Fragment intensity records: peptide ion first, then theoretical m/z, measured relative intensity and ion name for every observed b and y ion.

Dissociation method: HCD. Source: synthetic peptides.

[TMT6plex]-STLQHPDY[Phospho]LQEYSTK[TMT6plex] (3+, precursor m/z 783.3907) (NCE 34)
317.202 ... 0.060 [b1]
376.276 ... 0.320 [y1]
398.729 ... 0.220 [b5++]
418.250 ... 0.120 [b2]
447.256 ... 0.040 [b6++]
477.323 ... 0.300 [y2]
504.769 ... 0.580 [b7++]
531.334 ... 0.260 [b3]
564.355 ... 0.670 [y3]
626.284 ... 0.860 [b8++]
659.393 ... 1.000 [b4]
682.826 ... 0.330 [b9++]
727.419 ... 0.600 [y4]
746.855 ... 0.290 [b10++]
776.860 ... 0.210 [y10++]
796.451 ... 0.670 [b5]
811.377 ... 0.180 [b11++]
845.390 ... 0.020 [y11++]
856.461 ... 0.390 [y5]
892.908 ... 0.020 [b12++]
984.520 ... 0.220 [y6]
1008.531 ... 0.020 [b7]
1097.604 ... 0.080 [y7]
1340.634 ... 0.030 [y8]
1455.661 ... 0.010 [y9]
1552.713 ... 0.020 [y10]

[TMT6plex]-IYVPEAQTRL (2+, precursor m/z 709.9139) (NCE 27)
343.254 ... 0.950 [b1]
389.251 ... 0.030 [y3]
506.318 ... 0.400 [b2]
588.346 ... 0.630 [y5]
605.386 ... 1.000 [b3]
644.367 ... 0.370 [b9++]
814.442 ... 0.740 [y7]
831.481 ... 0.430 [b5]
902.518 ... 0.060 [b6]
913.510 ... 0.160 [y8]
1030.577 ... 0.070 [b7]
1076.573 ... 0.480 [y9]

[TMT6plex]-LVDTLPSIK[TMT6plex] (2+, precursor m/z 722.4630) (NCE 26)
343.254 ... 0.370 [b1]
376.276 ... 0.310 [y1]
442.323 ... 0.260 [b2]
489.360 ... 0.060 [y2]
557.350 ... 0.740 [b3]
576.392 ... 0.040 [y3]
658.397 ... 0.240 [b4]
673.445 ... 1.000 [y4]
771.481 ... 0.590 [b5]
786.529 ... 0.120 [y5]
868.534 ... 0.020 [b6]
887.576 ... 0.430 [y6]
955.566 ... 0.040 [b7]
1002.603 ... 0.170 [y7]
1068.650 ... 0.060 [b8]
1101.672 ... 0.170 [y8]

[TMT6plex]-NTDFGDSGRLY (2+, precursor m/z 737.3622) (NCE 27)
182.081 ... 0.030 [y1]
295.165 ... 0.040 [y2]
344.213 ... 0.100 [b1]
445.261 ... 0.050 [b2]
451.266 ... 0.010 [y3]
508.288 ... 0.020 [y4]
560.288 ... 0.630 [b3]
590.283 ... 0.370 [b9++]
595.320 ... 1.000 [y5]
646.825 ... 0.110 [b10++]
707.356 ... 0.110 [b4]
710.347 ... 0.020 [y6]
764.378 ... 0.050 [b5]
767.368 ... 0.050 [y7]
879.405 ... 0.940 [b6]
914.437 ... 0.580 [y8]
966.437 ... 0.040 [b7]
1023.458 ... 0.050 [b8]
1029.464 ... 0.060 [y9]
1130.511 ... 0.080 [y10]

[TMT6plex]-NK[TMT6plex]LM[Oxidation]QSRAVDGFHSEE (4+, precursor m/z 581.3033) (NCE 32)
148.060 ... 0.140 [y1]
277.103 ... 0.040 [y2]
351.239 ... 0.030 [b2++]
364.135 ... 0.090 [y3]
407.781 ... 0.030 [b3++]
444.932 ... 0.030 [b7+++]
481.299 ... 0.020 [b4++]
501.194 ... 0.070 [y4]
539.976 ... 0.180 [b10+++]
558.984 ... 0.190 [b11+++]
588.844 ... 0.010 [b6++]
608.006 ... 1.000 [b12+++]
653.693 ... 0.270 [b13+++]
682.703 ... 0.110 [b14+++]
705.284 ... 0.070 [y6]
725.718 ... 0.030 [b15+++]
809.461 ... 0.050 [b10++]
820.311 ... 0.030 [y7]
837.972 ... 0.100 [b11++]
911.506 ... 0.290 [b12++]
990.416 ... 0.020 [y9]

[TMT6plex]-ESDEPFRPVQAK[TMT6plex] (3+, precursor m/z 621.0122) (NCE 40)
288.189 ... 0.013 [y3++]
359.213 ... 0.263 [b1]
376.276 ... 0.829 [y1]
386.250 ... 0.066 [y5++]
446.245 ... 0.118 [b2]
447.313 ... 0.303 [y2]
537.835 ... 0.013 [y7++]
545.772 ... 0.145 [b7++]
561.272 ... 1.000 [b3]
575.371 ... 0.342 [y3]
586.361 ... 0.697 [y8++]
650.882 ... 0.553 [y9++]
674.440 ... 0.145 [y4]
690.314 ... 0.881 [b4]
707.862 ... 0.053 [b10++]
708.396 ... 0.066 [y10++]
751.912 ... 0.197 [y11++]
771.493 ... 0.697 [y5]
787.367 ... 0.053 [b5]
934.436 ... 0.132 [b6]

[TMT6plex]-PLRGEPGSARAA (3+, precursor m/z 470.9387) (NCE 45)
161.092 ... 0.130 [y2]
298.708 ... 0.150 [b3++]
315.172 ... 0.130 [y7++]
317.193 ... 0.080 [y3]
327.223 ... 0.120 [b1]
388.230 ... 0.110 [y4]
391.740 ... 0.320 [b5++]
440.307 ... 0.340 [b2]
468.777 ... 0.200 [b7++]
475.262 ... 0.140 [y5]
512.293 ... 0.340 [b8++]
532.284 ... 0.560 [y6]
547.811 ... 0.150 [b9++]
629.337 ... 1.000 [y7]
758.379 ... 0.040 [y8]
815.401 ... 0.190 [y9]

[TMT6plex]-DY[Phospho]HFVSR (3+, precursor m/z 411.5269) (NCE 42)
175.119 ... 0.500 [y1]
262.151 ... 0.290 [y2]
323.177 ... 0.060 [y5++]
345.197 ... 1.000 [b1]
361.219 ... 0.420 [y3]
363.147 ... 0.120 [b3++]
444.692 ... 0.010 [y6++]
508.288 ... 0.420 [y4]
588.227 ... 0.200 [b2]
645.347 ... 0.030 [y5]
725.286 ... 0.060 [b3]